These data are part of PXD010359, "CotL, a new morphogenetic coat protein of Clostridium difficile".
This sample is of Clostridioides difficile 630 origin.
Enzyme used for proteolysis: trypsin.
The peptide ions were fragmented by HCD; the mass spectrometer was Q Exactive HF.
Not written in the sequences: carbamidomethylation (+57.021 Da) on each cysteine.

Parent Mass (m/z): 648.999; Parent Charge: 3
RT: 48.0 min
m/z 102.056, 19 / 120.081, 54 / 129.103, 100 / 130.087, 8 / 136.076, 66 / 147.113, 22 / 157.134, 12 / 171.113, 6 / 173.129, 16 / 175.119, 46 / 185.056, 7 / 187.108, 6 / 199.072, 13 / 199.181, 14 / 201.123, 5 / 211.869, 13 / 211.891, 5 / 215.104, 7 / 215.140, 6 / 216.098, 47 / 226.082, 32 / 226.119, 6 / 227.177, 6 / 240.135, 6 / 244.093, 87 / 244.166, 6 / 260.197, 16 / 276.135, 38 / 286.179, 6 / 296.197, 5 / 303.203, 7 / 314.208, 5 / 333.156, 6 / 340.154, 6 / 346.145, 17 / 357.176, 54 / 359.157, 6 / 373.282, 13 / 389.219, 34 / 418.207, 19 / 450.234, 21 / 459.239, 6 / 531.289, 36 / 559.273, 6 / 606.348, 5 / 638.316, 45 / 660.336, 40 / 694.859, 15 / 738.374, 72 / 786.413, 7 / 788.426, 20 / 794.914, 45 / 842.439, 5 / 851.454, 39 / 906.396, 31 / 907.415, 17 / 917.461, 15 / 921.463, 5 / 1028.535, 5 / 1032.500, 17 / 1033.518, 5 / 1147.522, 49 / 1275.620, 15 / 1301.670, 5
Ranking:
* NELLSIKDDEKEIQDR	high, 99%
Chemical formula: C81H137N23O32
Intensity explained: 60%
Backbone bonds with an ion: 13 of 15
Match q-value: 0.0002
Protein match: Phosphoglucomutase (pgmA, Q183L5)
Residues whose order the peaks leave open: N1-E2, Q14-D15
Fragment assignments: 102.056 Imm-E | 173.129 internal-LS-CO | 175.119 y1 | 199.181 internal-LL-CO | 201.123 internal-LS | 216.098 a2 | 226.082 b2-H2O | 227.177 internal-LL | 244.093 b2 | 296.197 internal-LLS-H2O | 314.208 internal-LLS | 340.154 b3-NH3 | 357.176 b3 | 359.157 internal-KDD | 418.207 y3 | 450.234 y7-H2O^2 | 459.239 y7^2 | 531.289 y4 | 638.316 y10^2 | 660.336 y5 | 694.859 y11^2 | 738.374 y12^2 | 786.413 y13-NH3^2 | 788.426 y6 | 794.914 y13^2 | 842.439 y14-H2O^2 | 851.454 y14^2 | 917.461 y7 | 1028.535 b9 | 1032.500 y8 | 1147.522 y9 | 1275.620 y10